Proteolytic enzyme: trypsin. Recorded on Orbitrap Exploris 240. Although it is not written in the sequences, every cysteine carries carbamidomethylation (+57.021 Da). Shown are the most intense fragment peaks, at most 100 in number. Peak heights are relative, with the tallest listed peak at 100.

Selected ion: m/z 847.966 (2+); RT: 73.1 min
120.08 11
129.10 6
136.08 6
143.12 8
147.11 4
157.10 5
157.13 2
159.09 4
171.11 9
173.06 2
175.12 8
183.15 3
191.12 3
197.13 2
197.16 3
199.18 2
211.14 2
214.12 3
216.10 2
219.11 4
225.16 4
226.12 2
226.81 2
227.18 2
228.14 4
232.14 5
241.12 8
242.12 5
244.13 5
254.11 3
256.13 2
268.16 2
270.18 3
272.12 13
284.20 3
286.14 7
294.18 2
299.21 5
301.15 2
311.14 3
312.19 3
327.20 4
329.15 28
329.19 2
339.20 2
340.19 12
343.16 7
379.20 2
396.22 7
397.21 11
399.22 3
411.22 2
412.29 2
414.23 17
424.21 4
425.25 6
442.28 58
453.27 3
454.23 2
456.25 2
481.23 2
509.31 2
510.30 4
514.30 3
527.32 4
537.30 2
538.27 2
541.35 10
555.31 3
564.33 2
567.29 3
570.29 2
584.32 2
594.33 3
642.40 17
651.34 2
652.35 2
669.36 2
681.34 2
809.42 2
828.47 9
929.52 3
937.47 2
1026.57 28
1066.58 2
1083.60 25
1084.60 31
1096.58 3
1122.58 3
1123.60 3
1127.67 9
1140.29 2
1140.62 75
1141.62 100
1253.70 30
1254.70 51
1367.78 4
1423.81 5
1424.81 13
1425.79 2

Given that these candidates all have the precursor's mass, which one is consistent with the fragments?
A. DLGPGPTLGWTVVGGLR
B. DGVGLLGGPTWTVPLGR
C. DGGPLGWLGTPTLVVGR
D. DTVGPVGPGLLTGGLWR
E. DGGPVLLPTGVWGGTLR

The answer is DGVGLLGGPTWTVPLGR, option B.

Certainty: 99%
Peak identities:
y1 +R: 175.12
y2 +G: 232.14
y5 +VPL: 541.35
y6 +T: 642.40
y7 +W: 828.47
y8 +T: 929.52
y9 +P: 1026.57
y10 +G: 1083.60
y11 +G: 1140.62
y12 +L: 1253.70
y14 +GL: 1423.81
b2 +DG: 173.06
b3 +V: 272.12
b4 +G: 329.15
b6 +LL: 555.31
b8 +GG: 669.36
y4-NH3: 425.25
y10-NH3: 1066.58
b3-H2O: 254.11
b4-H2O: 311.14
b5-H2O: 424.21
b6-H2O: 537.30
b7-H2O: 594.33
a3: 244.13
a4: 301.15
a6: 527.32
internal GV-CO: 129.10
internal GL-CO: 143.12
internal GV: 157.10
internal GL: 171.11
internal PL-CO: 183.15
internal VP: 197.13
internal LL-CO: 199.18
internal PL: 211.14
internal GVG: 214.12
internal LL: 227.18
internal LGG: 228.14
internal GPT: 256.13
internal PLG: 268.16
internal VGL: 270.18
internal GLL: 284.20
internal GVGL: 327.20
Imm-W: 159.09
y10 isotope: 1084.60
y11 isotope: 1141.62